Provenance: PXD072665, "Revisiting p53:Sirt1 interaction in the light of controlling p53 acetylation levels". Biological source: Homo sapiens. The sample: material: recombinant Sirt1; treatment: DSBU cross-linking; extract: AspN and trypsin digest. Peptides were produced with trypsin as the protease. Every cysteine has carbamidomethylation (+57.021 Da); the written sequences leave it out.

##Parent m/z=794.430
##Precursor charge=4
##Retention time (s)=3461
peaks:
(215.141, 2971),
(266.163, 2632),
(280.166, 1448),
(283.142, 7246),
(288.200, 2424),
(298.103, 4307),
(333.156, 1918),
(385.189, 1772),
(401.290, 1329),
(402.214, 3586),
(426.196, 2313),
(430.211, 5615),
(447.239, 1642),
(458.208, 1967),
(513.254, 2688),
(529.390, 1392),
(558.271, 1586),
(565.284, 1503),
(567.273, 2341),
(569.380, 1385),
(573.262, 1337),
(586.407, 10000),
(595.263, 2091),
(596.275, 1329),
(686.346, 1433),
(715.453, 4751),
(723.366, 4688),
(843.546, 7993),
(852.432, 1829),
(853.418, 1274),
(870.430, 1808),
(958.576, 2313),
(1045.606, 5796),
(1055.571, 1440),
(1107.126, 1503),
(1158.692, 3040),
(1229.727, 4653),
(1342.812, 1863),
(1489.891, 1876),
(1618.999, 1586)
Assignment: EIYPGQFQPSLCHKFIALSDKEGKLLR 90%
Modified residues: only the fixed ones
Chemical formula: C145H228N38O40S
Intensity explained: 69%
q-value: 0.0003
Source protein: NAD-dependent protein deacetylase sirtuin-1 (SIRT1, Q96EB6)
Position in protein: 315-341
Species: Homo sapiens
Precursor neutral mass: 3173.691 Da
Residues the ladder does not order: E1-K14, L25-R27
Fragment annotation: 586.407 = y5 | 843.546 = y7 | 283.142 = internal-PGQ | 1045.606 = y9 | 430.211 = internal-PGQF | 715.453 = y6 | 723.366 = internal-PSLCHK | 1229.727 = y11 | 1158.692 = y10 | 215.141 = a2 | 266.163 = internal-HK | 426.196 = internal-CHK | 958.576 = y8 | 458.208 = internal-PSLC | 333.156 = internal-GQF | 1489.891 = y13 | 1342.812 = y12 | 558.271 = internal-PGQFQ | 529.390 = y4 | 569.380 = y5-NH3 | 573.262 = internal-CHKF | 401.290 = y3